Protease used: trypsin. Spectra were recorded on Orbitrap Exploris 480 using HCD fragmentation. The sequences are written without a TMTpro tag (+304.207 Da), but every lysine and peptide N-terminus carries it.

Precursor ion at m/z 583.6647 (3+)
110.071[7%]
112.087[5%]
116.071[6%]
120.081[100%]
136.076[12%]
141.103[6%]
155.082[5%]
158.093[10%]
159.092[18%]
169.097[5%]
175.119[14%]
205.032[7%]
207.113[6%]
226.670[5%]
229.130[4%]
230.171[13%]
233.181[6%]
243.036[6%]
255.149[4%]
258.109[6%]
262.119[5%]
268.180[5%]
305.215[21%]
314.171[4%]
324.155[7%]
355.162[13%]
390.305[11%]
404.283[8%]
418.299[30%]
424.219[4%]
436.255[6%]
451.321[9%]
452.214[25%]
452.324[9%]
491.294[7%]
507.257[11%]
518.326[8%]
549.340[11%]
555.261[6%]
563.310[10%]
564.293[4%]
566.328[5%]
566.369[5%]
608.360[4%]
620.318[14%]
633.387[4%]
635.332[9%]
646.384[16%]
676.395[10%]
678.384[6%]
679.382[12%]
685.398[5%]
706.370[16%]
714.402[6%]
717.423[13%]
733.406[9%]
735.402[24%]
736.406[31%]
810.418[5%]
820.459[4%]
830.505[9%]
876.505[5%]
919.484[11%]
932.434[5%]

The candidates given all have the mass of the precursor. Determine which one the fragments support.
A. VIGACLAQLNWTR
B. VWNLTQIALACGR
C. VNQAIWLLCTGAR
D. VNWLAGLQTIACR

Option: C; peptide: VNQAIWLLCTGAR. The matched b and y ions number 2 for A, 2 for B, 9 for C and 3 for D.

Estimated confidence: near certain, 99%
Peaks accounted for:
175.119 y1
620.318 y6
733.406 y7
919.484 y8
404.283 b1
518.326 b2
646.384 b3
717.423 b4
830.505 b5
158.093 y1-NH3
229.130 y2-NH3
112.087 Imm-R-NH3
159.092 Imm-W
305.215 cleaved tag